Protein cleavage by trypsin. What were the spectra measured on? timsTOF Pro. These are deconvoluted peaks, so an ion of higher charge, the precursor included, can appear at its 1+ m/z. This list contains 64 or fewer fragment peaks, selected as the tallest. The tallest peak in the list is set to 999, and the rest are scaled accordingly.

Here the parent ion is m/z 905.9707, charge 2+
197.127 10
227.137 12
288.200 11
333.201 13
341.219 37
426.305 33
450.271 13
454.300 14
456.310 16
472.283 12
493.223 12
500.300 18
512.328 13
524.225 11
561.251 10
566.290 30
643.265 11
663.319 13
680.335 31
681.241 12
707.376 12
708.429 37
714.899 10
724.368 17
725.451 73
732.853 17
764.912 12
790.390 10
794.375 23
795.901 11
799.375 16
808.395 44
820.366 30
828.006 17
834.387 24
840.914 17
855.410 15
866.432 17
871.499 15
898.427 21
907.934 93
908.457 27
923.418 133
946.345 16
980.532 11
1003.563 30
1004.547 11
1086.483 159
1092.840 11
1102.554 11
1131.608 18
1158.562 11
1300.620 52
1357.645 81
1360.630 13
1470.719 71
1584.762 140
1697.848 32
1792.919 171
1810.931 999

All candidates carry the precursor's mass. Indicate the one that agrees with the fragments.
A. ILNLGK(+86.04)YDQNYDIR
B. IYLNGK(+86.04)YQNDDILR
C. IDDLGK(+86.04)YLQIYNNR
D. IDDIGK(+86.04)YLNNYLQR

A, i.e. ILNLGK(+86.04)YDQNYDIR. Ion types: b and y; matched: 16 for A, 2 for B, 2 for C and 2 for D.

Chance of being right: 90%
Labelled peaks: 1810.93 is parent, 1086.48 is y8, 1584.76 is y12, 923.42 is y7, 1357.65 is y10, 725.45 is b6, 1470.72 is y11, 1300.62 is y9, 808.40 is y6, 341.22 is b3, 708.43 is b6-NH3, 426.31 is a4, 1697.85 is y13, 680.34 is y5, 566.29 is y4, 1003.56 is b8, 1131.61 is b9, 840.91 is y13-NH3^2, 871.50 is b7-NH3, 454.30 is b4, 663.32 is y5-NH3, 288.20 is y2, 790.39 is y6-H2O